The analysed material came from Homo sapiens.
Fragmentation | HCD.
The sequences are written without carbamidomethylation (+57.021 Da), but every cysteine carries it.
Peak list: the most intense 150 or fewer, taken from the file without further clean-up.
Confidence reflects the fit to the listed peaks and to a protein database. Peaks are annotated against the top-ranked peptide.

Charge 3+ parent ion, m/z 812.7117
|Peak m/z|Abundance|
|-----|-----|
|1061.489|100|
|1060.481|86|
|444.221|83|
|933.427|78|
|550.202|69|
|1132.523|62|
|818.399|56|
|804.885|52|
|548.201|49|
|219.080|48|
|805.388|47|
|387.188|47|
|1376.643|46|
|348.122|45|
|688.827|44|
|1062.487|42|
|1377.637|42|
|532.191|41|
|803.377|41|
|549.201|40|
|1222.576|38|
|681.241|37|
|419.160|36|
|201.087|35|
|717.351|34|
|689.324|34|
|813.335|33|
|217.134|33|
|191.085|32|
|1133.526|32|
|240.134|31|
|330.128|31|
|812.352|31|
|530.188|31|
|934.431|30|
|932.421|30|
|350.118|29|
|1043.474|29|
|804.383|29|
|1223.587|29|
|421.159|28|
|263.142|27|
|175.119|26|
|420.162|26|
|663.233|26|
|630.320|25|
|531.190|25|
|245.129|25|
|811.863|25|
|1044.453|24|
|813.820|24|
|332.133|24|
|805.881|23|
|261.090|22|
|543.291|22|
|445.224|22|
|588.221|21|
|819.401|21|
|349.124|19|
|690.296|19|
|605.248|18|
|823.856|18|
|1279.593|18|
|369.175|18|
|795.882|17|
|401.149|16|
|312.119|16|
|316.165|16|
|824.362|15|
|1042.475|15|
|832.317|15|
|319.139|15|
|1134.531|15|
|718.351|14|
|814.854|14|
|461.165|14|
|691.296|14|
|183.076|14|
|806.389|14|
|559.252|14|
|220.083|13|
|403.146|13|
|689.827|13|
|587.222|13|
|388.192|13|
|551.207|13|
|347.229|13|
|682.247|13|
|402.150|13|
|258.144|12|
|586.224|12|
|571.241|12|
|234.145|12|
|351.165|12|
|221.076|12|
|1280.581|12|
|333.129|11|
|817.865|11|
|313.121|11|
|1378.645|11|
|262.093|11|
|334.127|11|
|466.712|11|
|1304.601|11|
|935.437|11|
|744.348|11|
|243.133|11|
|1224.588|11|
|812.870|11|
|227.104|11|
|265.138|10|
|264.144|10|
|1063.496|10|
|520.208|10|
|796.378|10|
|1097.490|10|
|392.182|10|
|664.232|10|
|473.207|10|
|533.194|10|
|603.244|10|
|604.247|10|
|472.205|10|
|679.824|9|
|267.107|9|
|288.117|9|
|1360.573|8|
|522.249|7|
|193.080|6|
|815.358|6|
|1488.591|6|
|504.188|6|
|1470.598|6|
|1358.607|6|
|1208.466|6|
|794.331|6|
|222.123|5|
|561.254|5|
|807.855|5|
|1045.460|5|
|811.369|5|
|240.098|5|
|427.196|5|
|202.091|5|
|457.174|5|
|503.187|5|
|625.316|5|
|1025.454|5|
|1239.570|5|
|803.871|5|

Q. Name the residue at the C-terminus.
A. R (arginine).

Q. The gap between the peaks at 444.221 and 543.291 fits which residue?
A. Observed 99.070, residue mass 99.068, matched to valine (V).

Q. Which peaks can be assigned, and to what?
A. y1 (175.119), y4 (444.221), y5 (543.291), y6 (630.320), y7 (717.351), y8 (818.399), y9 (933.427), y10 (1061.489), y11 (1132.523), y12 (1279.593), y13 (1376.643), y13++ (688.827), b2 (258.144), b3 (387.188), b5 (561.254), b6 (690.296), b7 (803.377), b8 (932.421), b8++ (466.712), b9 (1060.481), b11 (1304.601), y4-NH3 (427.196), y5-H2O++ (263.142), y10-H2O (1043.474), y10-NH3 (1044.453), y13-H2O++ (679.824), y14-NH3++ (744.348), b2-H2O (240.134), b3-H2O (369.175), b9-H2O (1042.475), b12-NH3 (1358.607), internal-PF-CO (217.134), internal-EL (243.133), internal-PF (245.129), internal-PFA (316.165), internal-PFAQD (559.252), b3 isotope (388.192), y4 isotope (445.224), y13++ isotope (689.324), y13++ 2nd isotope (689.827), b6 isotope (691.296), y7 isotope (718.351), b7 isotope (804.383), y8 isotope (819.401), y9 isotope (934.431), y9 2nd isotope (935.437), y10-NH3 isotope (1045.460), y10 isotope (1062.487), y10 2nd isotope (1063.496), y11 isotope (1133.526), y11 2nd isotope (1134.531), y13 isotope (1377.637), y13 2nd isotope (1378.645)

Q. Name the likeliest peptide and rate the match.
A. KEESSELEQPFAQDTSSVGPDR (confidence 99%)

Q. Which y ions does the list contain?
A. y1, y4, y5, y6, y7, y8, y9, y10, y11, y12 and y13.